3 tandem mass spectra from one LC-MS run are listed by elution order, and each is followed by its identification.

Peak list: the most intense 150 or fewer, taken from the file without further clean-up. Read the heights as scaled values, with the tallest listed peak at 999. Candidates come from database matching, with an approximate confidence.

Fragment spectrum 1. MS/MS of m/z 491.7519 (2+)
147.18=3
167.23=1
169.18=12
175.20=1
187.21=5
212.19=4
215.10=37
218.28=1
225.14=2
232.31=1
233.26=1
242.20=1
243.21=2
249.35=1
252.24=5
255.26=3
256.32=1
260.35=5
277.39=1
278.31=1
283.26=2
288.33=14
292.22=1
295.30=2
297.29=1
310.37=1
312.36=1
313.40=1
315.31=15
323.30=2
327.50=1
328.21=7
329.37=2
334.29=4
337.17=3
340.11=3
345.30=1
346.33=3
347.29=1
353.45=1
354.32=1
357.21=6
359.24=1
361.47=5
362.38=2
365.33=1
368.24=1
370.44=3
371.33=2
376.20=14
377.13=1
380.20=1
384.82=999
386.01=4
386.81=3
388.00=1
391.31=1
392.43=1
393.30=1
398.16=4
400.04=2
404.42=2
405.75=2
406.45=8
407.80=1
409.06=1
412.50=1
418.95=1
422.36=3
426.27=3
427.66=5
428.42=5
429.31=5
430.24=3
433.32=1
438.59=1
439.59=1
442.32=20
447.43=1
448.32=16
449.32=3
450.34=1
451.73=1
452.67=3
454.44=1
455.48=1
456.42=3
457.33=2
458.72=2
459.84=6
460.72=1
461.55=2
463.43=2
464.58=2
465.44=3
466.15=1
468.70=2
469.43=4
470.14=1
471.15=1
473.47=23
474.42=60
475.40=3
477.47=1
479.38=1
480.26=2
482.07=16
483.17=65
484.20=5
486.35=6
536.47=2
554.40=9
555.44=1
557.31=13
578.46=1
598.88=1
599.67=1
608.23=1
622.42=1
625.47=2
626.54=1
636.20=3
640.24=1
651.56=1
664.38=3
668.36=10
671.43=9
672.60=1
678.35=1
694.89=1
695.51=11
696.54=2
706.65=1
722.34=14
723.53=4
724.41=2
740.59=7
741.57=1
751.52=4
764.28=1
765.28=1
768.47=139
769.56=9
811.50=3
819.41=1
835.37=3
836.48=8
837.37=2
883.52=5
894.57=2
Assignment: VDPNAGNPAK [0.90]
Matched peaks: 768.47: y8, 384.82: y8^2+, 215.10: b2 +VD, 769.56: y8 M+1

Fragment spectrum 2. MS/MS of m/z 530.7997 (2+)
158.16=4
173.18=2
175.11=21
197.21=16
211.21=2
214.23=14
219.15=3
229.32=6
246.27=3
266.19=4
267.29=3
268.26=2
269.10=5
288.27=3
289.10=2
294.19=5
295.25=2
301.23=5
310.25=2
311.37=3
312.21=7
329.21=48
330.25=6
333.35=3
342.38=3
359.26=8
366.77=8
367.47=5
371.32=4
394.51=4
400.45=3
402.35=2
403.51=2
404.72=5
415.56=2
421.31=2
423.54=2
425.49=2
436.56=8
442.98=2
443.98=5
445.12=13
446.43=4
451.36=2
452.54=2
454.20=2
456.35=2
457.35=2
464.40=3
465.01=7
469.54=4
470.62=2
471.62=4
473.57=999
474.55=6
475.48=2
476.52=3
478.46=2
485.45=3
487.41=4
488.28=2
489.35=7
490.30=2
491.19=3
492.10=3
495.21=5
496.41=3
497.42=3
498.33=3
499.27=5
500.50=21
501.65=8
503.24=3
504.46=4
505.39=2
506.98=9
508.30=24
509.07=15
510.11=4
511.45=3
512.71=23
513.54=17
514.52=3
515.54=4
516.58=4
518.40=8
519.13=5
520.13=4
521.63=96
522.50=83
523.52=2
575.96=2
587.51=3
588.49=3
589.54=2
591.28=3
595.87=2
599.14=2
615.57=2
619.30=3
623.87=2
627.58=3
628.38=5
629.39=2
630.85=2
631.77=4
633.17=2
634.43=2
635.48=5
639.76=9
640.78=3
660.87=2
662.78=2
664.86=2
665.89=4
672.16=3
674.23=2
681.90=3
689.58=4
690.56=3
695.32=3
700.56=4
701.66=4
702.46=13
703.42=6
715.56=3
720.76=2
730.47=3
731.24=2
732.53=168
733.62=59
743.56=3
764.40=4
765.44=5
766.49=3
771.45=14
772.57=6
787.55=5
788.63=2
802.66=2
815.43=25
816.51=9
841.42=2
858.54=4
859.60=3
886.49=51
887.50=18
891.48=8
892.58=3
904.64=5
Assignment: DGRPLYIAR [0.99]
Matched peaks: 175.11: y1 +R, 732.53: y6, 473.57: y8^2+ +GR, 329.21: b3 +DGR, 815.43: b7, 886.49: b8 +A, 521.63: precursor-18^2+, 733.62: y6 M+1, 816.51: b7 M+1, 887.50: b8 M+1

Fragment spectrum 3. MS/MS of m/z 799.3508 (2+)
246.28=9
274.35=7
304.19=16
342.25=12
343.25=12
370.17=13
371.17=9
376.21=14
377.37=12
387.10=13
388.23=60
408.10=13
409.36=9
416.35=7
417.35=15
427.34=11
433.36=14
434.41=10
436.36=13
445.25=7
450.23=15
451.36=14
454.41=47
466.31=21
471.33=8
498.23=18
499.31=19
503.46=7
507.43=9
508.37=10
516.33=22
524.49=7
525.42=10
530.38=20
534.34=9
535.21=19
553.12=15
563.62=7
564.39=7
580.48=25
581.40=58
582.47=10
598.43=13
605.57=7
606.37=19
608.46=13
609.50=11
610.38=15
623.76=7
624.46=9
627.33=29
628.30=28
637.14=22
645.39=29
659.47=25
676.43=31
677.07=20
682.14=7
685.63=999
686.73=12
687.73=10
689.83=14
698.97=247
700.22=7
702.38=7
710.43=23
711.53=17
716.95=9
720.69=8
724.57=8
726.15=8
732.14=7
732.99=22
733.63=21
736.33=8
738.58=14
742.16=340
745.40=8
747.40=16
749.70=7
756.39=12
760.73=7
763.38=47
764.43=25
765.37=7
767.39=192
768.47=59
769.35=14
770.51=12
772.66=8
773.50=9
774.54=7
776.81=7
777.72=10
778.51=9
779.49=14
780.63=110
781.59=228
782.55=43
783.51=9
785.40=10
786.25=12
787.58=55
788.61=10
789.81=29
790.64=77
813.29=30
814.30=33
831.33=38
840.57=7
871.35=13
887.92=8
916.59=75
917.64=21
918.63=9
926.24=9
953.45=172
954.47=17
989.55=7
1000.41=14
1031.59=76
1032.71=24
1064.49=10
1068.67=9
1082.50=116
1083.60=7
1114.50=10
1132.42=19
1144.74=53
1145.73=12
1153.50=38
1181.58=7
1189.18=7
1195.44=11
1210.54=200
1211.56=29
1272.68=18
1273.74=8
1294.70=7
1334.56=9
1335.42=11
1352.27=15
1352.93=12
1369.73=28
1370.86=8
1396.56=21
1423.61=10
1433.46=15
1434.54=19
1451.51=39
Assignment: NSWGAEWGEDGYVK [0.99]
Matched peaks: 466.31: y4, 581.40: y5 +D, 710.43: y6 +E, 767.39: y7 +G, 953.45: y8 +W, 1082.50: y9 +E, 1153.50: y10 +A, 1210.54: y11 +G, 1396.56: y12 +W, 698.97: y12^2+, 742.16: y13^2+ +S, 388.23: b3 +NSW, 516.33: b5 +GA, 645.39: b6 +E, 831.33: b7 +W, 1451.51: b13, 627.33: b6-18, 813.29: b7-18, 814.30: b7-17, 582.47: y5 M+1, 768.47: y7 M+1, 954.47: y8 M+1, 1083.60: y9 M+1, 1211.56: y11 M+1

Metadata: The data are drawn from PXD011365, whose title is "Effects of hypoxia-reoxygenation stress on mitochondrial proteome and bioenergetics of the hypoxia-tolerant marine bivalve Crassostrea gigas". Sample species: Magallana gigas. Conditions of this sample: material: gill mitochondria. Peptides were generated by digestion with trypsin. For these spectra the fragmentation method was CID. The fragment scans are low resolution (about ±0.5 m/z).